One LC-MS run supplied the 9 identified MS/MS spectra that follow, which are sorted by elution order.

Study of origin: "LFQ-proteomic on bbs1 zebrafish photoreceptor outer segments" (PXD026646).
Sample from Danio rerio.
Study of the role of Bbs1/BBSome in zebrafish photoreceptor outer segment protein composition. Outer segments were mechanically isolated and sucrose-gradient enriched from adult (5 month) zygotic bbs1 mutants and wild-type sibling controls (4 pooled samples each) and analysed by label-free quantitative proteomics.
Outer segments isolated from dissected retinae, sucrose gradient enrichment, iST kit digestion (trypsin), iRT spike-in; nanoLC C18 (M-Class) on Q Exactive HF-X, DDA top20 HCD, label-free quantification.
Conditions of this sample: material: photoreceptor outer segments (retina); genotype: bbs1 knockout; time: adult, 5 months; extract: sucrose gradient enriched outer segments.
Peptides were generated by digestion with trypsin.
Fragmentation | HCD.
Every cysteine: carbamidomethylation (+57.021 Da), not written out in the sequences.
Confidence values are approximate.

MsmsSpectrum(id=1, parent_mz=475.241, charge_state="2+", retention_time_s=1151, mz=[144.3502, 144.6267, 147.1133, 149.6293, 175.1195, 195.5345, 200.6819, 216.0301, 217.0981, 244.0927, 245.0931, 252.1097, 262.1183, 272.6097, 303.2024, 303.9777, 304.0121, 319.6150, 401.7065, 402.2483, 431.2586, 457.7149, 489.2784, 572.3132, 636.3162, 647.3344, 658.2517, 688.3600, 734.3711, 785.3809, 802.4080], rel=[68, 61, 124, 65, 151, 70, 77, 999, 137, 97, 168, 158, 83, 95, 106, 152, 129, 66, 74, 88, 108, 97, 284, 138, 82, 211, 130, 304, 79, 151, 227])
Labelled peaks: 147.1133 [y1], 303.2024 [y3], 431.2586 [y4], 688.3600 [y6], 802.4080 [y7], 401.7065 [y7++], 262.1183 [b2], 785.3809 [y7-NH3], 245.0931 [b2-NH3]
Assignment: FNEQQGVK (prob. 99%)
Theoretical neutral mass: 948.4665 Da
Share of listed intensity explained: 28%
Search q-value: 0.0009
From protein: Tax1-binding protein 1 homolog B (tax1bp1b, Q6P132)
Residues: 484-491

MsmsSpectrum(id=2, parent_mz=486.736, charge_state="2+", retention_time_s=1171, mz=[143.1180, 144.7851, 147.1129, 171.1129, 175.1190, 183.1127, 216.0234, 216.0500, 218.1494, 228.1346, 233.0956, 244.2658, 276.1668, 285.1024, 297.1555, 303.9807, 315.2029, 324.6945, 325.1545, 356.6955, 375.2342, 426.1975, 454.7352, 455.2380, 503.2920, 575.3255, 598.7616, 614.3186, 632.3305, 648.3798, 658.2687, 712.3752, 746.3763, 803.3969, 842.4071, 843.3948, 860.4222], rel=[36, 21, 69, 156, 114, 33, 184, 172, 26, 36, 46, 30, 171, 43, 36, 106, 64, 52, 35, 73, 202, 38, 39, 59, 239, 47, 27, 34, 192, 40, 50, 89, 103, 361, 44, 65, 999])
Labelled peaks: 147.1129 [y1], 218.1494 [y2], 315.2029 [y3], 575.3255 [y5], 712.3752 [y6], 356.6955 [y6++], 658.2687 [b5], 648.3798 [y6-CH4SO], 324.6945 [y6-CH4SO++], 233.0956 [a2], 454.7352 [precursor-CH4SO++]
Assignment: MEHM(ox)LPAK (prob. 90%)
Theoretical neutral mass: 971.4569 Da
Share of listed intensity explained: 14%
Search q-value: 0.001
From protein: Mitochondrial pyruvate carrier (mpc2b, Q7ZUJ3)
Residues: 17-24

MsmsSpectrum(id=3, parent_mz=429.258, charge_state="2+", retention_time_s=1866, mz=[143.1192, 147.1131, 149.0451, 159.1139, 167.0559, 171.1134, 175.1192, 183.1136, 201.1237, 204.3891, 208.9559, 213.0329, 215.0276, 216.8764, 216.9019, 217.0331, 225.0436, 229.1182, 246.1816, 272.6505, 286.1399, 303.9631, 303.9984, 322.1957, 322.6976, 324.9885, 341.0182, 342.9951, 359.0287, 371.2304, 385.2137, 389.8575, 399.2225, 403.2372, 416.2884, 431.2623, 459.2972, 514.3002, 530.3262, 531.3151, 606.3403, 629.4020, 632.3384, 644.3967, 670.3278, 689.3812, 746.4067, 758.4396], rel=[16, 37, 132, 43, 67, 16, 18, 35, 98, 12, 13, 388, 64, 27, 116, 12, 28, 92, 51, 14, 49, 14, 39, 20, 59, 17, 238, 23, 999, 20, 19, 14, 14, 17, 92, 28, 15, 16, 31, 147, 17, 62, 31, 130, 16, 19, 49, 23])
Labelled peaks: 147.1131 [y1], 246.1816 [y2], 431.2623 [y4], 530.3262 [y5], 629.4020 [y6], 758.4396 [y7], 229.1182 [b2], 201.1237 [a2]
Assignment: VEVVANVK (prob. 90%)
Theoretical neutral mass: 856.5018 Da
Share of listed intensity explained: 12%
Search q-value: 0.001
From protein: Neutral amino acid transporter A isoform X1 (slc1a4, A0ACD6B5C4)
Residues: 499-506

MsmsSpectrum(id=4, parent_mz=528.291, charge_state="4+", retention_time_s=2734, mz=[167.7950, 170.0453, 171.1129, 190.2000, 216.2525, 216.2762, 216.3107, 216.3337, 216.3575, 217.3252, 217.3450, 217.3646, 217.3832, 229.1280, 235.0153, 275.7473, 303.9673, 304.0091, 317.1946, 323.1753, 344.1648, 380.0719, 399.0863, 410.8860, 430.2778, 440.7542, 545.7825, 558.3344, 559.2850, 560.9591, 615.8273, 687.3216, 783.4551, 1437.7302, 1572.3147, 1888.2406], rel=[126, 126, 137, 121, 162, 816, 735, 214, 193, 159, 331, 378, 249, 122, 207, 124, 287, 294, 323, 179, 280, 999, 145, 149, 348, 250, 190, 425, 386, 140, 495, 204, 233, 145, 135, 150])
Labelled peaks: 317.1946 [y3], 430.2778 [y4], 558.3344 [y5], 783.4551 [y7], 440.7542 [y8++], 559.2850 [b9++], 615.8273 [b10++], 410.8860 [b10+++], 560.9591 [b14+++], 229.1280 [y2-NH3]
Assignment: DHVHLQLHHLPPQQLAAR (prob. 90%)
Theoretical neutral mass: 2109.1344 Da
Share of listed intensity explained: 29%
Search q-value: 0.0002
From protein: Succinate dehydrogenase [ubiquinone] flavoprotein subunit, mitochondrial (sdha, Q7ZVF3)
Residues: 359-376

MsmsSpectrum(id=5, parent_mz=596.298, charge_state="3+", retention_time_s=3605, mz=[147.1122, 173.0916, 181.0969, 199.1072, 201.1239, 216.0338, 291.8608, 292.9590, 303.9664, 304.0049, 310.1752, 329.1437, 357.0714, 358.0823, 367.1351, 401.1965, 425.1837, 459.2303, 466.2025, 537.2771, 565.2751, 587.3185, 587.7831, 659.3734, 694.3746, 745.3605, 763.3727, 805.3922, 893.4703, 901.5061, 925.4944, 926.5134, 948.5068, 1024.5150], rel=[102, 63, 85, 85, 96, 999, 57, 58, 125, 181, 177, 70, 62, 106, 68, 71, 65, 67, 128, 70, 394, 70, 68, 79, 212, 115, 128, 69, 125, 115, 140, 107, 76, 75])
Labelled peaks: 147.1122 [y1], 310.1752 [y2], 694.3746 [y6], 893.4703 [y8], 1024.5150 [y9], 367.1351 [b3], 466.2025 [b4], 565.2751 [b5], 763.3727 [b7], 745.3605 [b7-H2O], 537.2771 [a5], 329.1437 [internal NDV]
Assignment: HNDVVPTMAQGVVEYK (prob. 99%)
Theoretical neutral mass: 1785.8720 Da
Share of listed intensity explained: 37%
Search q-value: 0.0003
From protein: Protein-serine/threonine kinase (pdk1, E7F3U3)
Residues: 118-133

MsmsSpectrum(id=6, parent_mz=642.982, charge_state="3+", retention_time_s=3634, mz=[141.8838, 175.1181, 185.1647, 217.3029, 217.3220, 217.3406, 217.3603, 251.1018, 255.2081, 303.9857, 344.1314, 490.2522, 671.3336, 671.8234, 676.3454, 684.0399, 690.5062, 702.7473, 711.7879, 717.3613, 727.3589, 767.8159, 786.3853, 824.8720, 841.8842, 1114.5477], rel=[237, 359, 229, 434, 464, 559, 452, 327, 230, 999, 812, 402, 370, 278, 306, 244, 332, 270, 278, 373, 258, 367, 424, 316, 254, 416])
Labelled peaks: 175.1181 [y1], 490.2522 [y4], 676.3454 [y5], 671.3336 [y12++], 786.3853 [y14++], 1114.5477 [b12], 841.8842 [y15-NH3++]
Assignment: AGVQTEAGVSDVHWISDR (prob. 90%)
Theoretical neutral mass: 1925.9232 Da
Share of listed intensity explained: 25%
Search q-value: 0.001
From protein: Methylosome protein WDR77 (wdr77, Q7SZR9)
Residues: 65-82

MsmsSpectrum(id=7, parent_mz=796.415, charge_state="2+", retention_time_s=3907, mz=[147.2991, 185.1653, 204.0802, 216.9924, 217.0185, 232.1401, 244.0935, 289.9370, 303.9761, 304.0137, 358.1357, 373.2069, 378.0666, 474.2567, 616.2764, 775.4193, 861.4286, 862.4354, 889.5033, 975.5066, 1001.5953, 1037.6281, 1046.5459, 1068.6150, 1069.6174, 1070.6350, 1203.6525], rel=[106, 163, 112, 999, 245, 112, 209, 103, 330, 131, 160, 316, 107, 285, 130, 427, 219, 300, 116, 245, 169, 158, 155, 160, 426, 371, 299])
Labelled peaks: 373.2069 [y3], 474.2567 [y4], 775.4193 [y7], 1001.5953 [y9], 1203.6525 [y11]
Assignment: GIAM(ox)SDLITTVTPEK (prob. 90%)
Theoretical neutral mass: 1590.8175 Da
Share of listed intensity explained: 23%
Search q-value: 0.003
From protein: Band 4.1-like protein 3a isoform X6 (epb41l3a, A0AC58IQ69)
Residues: 438-452

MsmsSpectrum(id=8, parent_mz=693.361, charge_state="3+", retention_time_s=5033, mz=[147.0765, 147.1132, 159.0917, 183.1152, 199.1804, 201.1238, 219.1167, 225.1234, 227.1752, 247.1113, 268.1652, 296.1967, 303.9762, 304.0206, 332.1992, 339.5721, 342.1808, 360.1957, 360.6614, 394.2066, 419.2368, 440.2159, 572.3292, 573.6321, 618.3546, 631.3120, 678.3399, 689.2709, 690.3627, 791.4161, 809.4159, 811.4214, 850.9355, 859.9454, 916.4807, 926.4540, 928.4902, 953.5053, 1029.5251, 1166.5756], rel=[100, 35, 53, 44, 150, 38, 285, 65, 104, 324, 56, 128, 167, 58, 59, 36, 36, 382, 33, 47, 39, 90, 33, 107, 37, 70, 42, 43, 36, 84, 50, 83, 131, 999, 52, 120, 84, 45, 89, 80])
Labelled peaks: 419.2368 [y3], 678.3399 [y5], 791.4161 [y6], 928.4902 [y7], 1029.5251 [y8], 1166.5756 [y9], 811.4214 [y14++], 859.9454 [y15++], 573.6321 [y15+++], 916.4807 [y16++], 247.1113 [b2], 360.1957 [b3], 850.9355 [y15-H2O++], 296.1967 [b3-CH4SO], 342.1808 [b3-H2O], 219.1167 [a2], 332.1992 [a3], 268.1652 [internal IPG], 440.2159 [internal PGGID]
Assignment: M(ox)VIPGGIDIHTHLQMPFR (prob. 99%)
Theoretical neutral mass: 2077.0601 Da
Share of listed intensity explained: 70%
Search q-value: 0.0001
From protein: Dihydropyrimidinase-related protein 3 (dpysl3, Q52PJ5)
Residues: 64-81

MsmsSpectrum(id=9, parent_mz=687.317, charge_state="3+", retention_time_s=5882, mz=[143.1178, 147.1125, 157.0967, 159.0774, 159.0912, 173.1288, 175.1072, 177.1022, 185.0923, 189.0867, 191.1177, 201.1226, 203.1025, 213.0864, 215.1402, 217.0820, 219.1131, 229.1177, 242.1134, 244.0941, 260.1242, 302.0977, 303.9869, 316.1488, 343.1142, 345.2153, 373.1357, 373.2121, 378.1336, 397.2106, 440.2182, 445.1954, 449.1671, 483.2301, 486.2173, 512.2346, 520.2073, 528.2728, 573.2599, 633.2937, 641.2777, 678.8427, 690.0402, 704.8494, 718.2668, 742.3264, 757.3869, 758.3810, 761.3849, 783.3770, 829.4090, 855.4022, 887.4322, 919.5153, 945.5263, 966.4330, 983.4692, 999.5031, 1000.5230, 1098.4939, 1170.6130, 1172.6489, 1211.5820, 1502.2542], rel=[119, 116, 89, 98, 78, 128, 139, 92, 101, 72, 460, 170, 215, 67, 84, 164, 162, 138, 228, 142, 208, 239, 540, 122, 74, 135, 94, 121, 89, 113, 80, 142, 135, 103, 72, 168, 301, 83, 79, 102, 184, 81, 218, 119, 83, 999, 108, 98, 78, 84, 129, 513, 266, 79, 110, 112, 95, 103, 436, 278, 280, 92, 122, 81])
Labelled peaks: 147.1125 [y1], 397.2106 [y3], 512.2346 [y4], 641.2777 [y5], 742.3264 [y6], 855.4022 [y7], 983.4692 [y8], 1098.4939 [y9], 1211.5820 [y10], 219.1131 [b2], 449.1671 [b4], 520.2073 [b5], 633.2937 [b6], 966.4330 [y8-NH3], 483.2301 [y8-H2O++], 191.1177 [a2], 302.0977 [internal DDA], 445.1954 [internal SELD], 486.2173 [internal ELDQ]
Assignment: AFDDAISELDQLTEDSYK (prob. 99%)
Theoretical neutral mass: 2058.9270 Da
Share of listed intensity explained: 42%
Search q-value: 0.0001
From protein: 14-3-3 protein zeta/delta (ywhaz, B8JLJ3)
Residues: 194-211